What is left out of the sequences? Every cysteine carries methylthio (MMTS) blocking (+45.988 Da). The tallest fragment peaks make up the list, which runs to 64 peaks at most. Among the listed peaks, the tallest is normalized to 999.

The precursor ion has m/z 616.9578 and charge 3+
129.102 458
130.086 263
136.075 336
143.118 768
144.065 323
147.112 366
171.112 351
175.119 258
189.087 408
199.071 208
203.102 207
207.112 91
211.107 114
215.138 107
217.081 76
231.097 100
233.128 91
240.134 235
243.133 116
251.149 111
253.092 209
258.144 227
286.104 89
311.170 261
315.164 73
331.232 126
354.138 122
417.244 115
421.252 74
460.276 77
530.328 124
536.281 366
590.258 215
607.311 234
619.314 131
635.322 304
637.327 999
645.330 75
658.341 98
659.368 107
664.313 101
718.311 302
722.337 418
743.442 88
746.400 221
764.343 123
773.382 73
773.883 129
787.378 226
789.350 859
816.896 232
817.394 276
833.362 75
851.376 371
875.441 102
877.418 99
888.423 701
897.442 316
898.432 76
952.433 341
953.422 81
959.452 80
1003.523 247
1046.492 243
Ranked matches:
- AVIHDTPYTEDM[+15.9949]EALK | probable, 90%
Modified residues: oxidation on M12; Molecular formula: C80H125N19O29S; Intensity explained: 49%; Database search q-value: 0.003
Matched peaks: 637.33 -> b6+; 143.12 -> a2+; 888.42 -> y8-CH4SO+; 129.10 -> y1-H2O+; 722.34 -> y6+; 851.38 -> y7+; 147.11 -> y1+; 536.28 -> b5+; 171.11 -> b2+; 952.43 -> y8+; 136.08 -> immonium Y; 897.44 -> b8+; 130.09 -> y1-NH3+; 607.31 -> y5+; 787.38 -> y7-CH4SO+; 619.31 -> b6-H2O+; 331.23 -> y3+; 354.14 -> int. HDT; 658.34 -> y6-CH4SO+; 460.28 -> y4+; 833.36 -> y7-H2O+; 421.25 -> b4+

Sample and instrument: Organism: Saccharomyces cerevisiae. Experimental condition: material: whole cell lysate, affinity pulldown eluate; medium: YPD; time: mid-exponential phase. Proteolysis: trypsin. These spectra were measured on Q Exactive.